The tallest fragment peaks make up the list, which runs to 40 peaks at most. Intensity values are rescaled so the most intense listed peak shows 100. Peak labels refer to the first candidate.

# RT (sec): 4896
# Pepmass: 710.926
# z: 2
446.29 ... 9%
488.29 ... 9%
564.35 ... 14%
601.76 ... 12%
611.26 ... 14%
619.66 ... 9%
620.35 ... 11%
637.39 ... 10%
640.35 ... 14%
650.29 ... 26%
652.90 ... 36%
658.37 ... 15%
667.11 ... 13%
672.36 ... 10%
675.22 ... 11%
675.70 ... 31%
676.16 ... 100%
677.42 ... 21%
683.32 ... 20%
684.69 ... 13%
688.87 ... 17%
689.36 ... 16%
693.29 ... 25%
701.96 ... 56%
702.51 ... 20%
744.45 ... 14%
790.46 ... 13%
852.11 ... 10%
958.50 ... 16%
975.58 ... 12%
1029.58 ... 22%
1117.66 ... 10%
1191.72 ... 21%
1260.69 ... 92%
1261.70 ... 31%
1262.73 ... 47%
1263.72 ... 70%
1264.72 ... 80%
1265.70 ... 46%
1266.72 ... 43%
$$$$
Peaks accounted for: 701.96 precursor-H2O^2 | 1029.58 y10 | 677.42 b4 | 958.50 y9 | 744.45 y7 | 564.35 b3 | 790.46 b5 | 975.58 b7 | 446.29 y4
Proposed peptides:
#1 [+304.2071]-SATILNALTGR	good, 90%
PTMs: a TMTpro tag on the N-terminus
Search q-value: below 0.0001
Measured neutral mass: 1419.837 Da
Residues whose order the peaks leave open: N6-A7, L8-R11

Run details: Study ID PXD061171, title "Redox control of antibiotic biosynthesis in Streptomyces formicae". Derived from Streptomyces formicae. The sample: material: whole-cell biomass; medium: SFM agar; time: 5 days growth. Proteins were subjected to digestion with trypsin. Spectra were acquired by CID fragmentation; the instrument was Orbitrap Eclipse. MS2 resolution: low (0.5 m/z tolerance).